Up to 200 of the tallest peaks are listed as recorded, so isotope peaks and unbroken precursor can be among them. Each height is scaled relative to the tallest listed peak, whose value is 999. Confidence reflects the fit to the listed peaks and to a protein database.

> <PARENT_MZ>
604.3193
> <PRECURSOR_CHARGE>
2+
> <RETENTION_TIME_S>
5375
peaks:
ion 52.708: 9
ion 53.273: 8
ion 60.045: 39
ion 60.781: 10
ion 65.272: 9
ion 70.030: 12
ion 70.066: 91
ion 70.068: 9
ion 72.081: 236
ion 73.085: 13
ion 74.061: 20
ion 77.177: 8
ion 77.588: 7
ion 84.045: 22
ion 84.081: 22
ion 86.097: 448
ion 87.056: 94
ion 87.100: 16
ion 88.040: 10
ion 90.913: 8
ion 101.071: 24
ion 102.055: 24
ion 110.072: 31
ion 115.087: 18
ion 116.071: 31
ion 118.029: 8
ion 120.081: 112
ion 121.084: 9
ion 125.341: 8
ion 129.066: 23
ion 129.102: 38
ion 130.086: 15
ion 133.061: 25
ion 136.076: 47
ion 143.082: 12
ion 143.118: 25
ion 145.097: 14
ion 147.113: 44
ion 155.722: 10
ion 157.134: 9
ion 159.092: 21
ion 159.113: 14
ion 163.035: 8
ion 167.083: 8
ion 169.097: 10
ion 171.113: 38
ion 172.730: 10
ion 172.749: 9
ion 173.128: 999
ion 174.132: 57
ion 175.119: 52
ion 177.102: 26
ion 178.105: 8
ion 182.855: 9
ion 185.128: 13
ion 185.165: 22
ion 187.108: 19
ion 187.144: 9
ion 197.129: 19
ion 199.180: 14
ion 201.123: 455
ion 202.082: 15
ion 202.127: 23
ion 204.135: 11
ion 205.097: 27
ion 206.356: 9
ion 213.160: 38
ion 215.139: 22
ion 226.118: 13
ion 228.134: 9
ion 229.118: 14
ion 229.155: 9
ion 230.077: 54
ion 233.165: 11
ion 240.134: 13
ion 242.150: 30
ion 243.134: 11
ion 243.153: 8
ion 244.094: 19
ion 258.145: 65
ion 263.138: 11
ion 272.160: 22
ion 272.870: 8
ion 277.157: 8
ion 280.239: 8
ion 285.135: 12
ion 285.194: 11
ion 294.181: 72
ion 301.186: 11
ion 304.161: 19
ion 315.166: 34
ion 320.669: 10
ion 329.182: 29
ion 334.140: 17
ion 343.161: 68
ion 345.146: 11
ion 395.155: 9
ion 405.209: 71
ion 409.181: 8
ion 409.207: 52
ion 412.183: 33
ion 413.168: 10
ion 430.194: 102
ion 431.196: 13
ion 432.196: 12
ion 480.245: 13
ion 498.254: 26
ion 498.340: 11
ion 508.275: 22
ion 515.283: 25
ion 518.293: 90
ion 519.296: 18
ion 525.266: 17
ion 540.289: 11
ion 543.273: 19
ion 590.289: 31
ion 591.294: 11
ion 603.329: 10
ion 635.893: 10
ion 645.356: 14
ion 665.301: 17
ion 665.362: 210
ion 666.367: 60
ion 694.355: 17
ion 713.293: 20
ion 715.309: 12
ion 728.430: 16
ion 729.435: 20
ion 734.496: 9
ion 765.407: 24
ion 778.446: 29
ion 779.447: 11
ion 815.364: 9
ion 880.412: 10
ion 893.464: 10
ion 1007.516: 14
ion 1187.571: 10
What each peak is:
60.045	a1
74.061	imm T
84.045	imm E-H2O
86.097	imm L/I
87.056	imm N
87.100	imm L/I 13C
88.040	imm D
102.055	imm E
120.081	imm F
121.084	imm F 13C
173.128	a2
174.132	a2 13C
175.119	y1
187.144	internal LT-CO
197.129	internal LT-H2O
201.123	b2
202.082	internal ND-CO
202.127	b2 13C
215.139	internal LT
228.134	internal LN
229.118	internal DI
230.077	internal ND
304.161	y2
315.166	b3
343.161	internal LND
405.209	y3
412.183	b4-H2O
413.168	b4-NH3
430.194	b4
431.196	b4 13C
515.283	a5
518.293	y4
519.296	y4 13C
525.266	b5-H2O
543.273	b5
665.362	y5
666.367	y5 13C
778.446	y6
779.447	y6 13C
893.464	y7
1007.516	y8
Top hit: SLNDIFLTER
Assignment confidence: confident
Modifications: none | Chemical formula: C53H86N14O18 | Calculated mass: 1206.6245 Da | Error: -0.3 ppm | Cleavages seen: 8 of 9 | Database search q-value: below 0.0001 | Neutral mass: 1206.624 Da | Residues the ladder does not order: S1-L2
Likely interfering peptide: SLGADAWVDFK, 2+, precursor 604.80. Ions: y1 147.113, b3 258.145, y2 294.181, b4 329.182, y3 409.207, y4 508.275, y5 694.355

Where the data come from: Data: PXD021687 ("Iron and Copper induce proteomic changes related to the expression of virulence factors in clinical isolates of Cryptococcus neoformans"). Source organism: Cryptococcus neoformans VNI. The sample: strain: clinical isolate 2807 (VNI); material: cytoplasmic protein extract of yeast cells; medium: minimal medium. Proteins were subjected to digestion with trypsin. Instrument for these spectra: Q Exactive HF.